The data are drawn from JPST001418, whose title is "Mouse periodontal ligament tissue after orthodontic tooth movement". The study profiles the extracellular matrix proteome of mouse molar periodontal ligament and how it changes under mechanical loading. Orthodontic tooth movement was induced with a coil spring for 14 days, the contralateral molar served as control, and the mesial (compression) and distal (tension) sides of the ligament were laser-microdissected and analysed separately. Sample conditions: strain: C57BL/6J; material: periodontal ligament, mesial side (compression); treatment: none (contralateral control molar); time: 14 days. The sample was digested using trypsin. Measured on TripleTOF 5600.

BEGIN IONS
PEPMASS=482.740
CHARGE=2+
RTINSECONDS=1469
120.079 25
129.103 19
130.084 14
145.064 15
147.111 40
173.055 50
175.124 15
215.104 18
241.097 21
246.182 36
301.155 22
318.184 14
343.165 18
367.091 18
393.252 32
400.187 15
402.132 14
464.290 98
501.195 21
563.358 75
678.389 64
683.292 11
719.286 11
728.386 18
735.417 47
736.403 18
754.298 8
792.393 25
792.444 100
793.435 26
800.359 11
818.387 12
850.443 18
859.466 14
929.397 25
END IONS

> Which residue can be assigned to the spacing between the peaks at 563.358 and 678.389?
Taking the difference yields 115.031, in agreement with aspartate (D), residue mass 115.027.

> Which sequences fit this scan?
1. DGGGDVAFVK (near certain)

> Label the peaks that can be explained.
792.444 -> y8 | 464.290 -> y4 | 563.358 -> y5 | 678.389 -> y6 | 173.055 -> b2 | 735.417 -> y7 | 147.111 -> y1 | 246.182 -> y2 | 393.252 -> y3 | 120.079 -> imm. F | 501.195 -> b6 | 129.103 -> y1-H2O | 215.104 -> internal DV | 343.165 -> internal GDVA | 145.064 -> a2 | 402.132 -> b5 | 130.084 -> y1-NH3 | 318.184 -> internal VAF | 818.387 -> b9 | 719.286 -> b8 | 800.359 -> b9-H2O

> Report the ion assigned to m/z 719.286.
The peak at m/z 719.286 is b8: the first 8 residues (DGGGDVAF), charge 1+.

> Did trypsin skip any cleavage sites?
Zero missed sites.

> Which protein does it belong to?
Serotransferrin (Tf, Q921I1), residues 216 to 225; it is shared, with other genes numbering 1.

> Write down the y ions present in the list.
y1, y2, y3, y4, y5, y6, y7 and y8.